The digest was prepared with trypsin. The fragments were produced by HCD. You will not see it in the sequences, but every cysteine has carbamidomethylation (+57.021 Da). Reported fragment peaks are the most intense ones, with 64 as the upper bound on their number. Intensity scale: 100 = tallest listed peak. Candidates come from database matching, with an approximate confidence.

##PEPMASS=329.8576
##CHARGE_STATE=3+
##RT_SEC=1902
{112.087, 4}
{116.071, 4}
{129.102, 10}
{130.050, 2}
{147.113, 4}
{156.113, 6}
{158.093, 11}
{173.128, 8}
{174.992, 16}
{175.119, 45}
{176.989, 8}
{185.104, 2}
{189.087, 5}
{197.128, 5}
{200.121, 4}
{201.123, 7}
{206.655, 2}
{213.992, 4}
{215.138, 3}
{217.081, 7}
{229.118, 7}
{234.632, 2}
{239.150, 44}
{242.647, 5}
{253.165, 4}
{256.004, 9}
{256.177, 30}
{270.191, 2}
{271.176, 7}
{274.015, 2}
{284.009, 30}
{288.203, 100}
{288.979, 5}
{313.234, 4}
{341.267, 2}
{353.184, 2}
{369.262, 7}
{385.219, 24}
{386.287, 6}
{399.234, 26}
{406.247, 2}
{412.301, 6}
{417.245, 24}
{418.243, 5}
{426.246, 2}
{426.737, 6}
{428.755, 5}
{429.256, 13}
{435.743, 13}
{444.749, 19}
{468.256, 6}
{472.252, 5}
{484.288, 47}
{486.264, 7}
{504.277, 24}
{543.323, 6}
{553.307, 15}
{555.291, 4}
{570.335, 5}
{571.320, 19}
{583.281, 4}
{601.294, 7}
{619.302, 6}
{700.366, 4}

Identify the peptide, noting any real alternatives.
{"VRLDSELR": 0.99}

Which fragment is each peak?
imm(R-NH3) at 112.087, y1-NH3 at 158.093, y1 at 175.119, internal SE-CO at 189.087, y3-H2O++ at 200.121, internal LD-CO at 201.123, internal SE at 217.081, internal LD at 229.118, b2-NH3 at 239.150, b4++ at 242.647, b2 at 256.177, y2-H2O at 270.191, y2-NH3 at 271.176, y2 at 288.203, a3 at 341.267, b3 at 369.262, internal RLD at 385.219, y3-H2O at 399.234, y3 at 417.245, y7-H2O++ at 435.743, y7++ at 444.749, internal RLDS at 472.252, b4 at 484.288, y4-H2O at 486.264, y4 at 504.277, a5 at 543.323, b5-H2O at 553.307, b5 at 571.320, y5-H2O at 601.294, y5 at 619.302, b6 at 700.366

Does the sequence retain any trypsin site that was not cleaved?
1 left uncut: after R2.

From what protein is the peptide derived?
Keratin, type II cytoskeletal 73 (KRT73, Q86Y46), residues 202 to 209 (other genes whose proteins hold it: 3).

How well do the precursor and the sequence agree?
Calculated m/z: 329.8576; error: +0.1 ppm.